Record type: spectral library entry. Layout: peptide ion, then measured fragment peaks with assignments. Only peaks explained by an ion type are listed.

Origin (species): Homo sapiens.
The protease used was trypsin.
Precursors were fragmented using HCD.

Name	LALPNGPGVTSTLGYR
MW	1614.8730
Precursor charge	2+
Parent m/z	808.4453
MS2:
136.075: 12 <imm. Y>
175.119: 7 <y1>
185.128: 18 <b2>
212.103: 13 <internal PN>
215.139: 8 <internal TL>
269.124: 8 <internal PNG>
298.212: 7 <b3>
395.204: 4 <y3>
650.835: 10 <y13-H2O^2+>
651.332: 24 <y13-NH3^2+>
659.841: 100 <y13^2+>
696.360: 7 <y6>
716.383: 26 <y14^2+>
716.886: 26 <y14^2+ isotope>
797.412: 23 <y7>
1050.564: 21 <y10>
1107.586: 19 <y11>
1221.618: 9 <y12>
1318.679: 31 <y13>
$$$$
Match confidence: very strong, 99%

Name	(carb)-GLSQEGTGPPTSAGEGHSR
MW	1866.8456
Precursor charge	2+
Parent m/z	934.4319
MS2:
101.071: 9 <imm. Q>
110.071: 6 <imm. H>
127.086: 8 <internal GP-CO>
155.081: 7 <internal GP>
175.119: 19 <y1>
186.123: 16 <a2>
198.087: 10 <internal SQ-H2O>
214.118: 64 <b2>
216.097: 43 <internal SQ>
258.108: 23 <internal QE>
262.150: 24 <y2>
273.155: 6 <a3>
283.140: 39 <b3-H2O>
296.160: 6 <internal PPT>
301.150: 35 <b3>
311.171: 5 <internal LSQ-H2O>
315.129: 10 <internal QEG>
327.129: 9 <internal SQE-H2O>
329.181: 6 <internal LSQ>
345.140: 24 <internal SQE>
399.209: 11 <y3>
402.161: 8 <internal SQEG>
411.198: 15 <b4-H2O>
429.208: 12 <b4>
456.230: 54 <y4>
540.241: 6 <b5-H2O>
541.223: 7 <b5-NH3>
548.261: 24 <y11^2+>
558.251: 18 <b5>
585.273: 7 <y5>
642.294: 42 <y6>
713.331: 26 <y7>
800.363: 40 <y8>
901.412: 19 <y9>
998.463: 62 <y10>
1077.505: 8 <y11-H2O>
1078.493: 12 <y11-NH3>
1095.516: 100 <y11>
1134.527: 7 <y12-H2O>
1135.519: 11 <y12-NH3>
1152.537: 91 <y12>
1253.584: 18 <y13>
1293.591: 6 <y14-NH3>
1310.605: 37 <y14>
1439.648: 13 <y15>
$$$$
Match confidence: very strong, 99%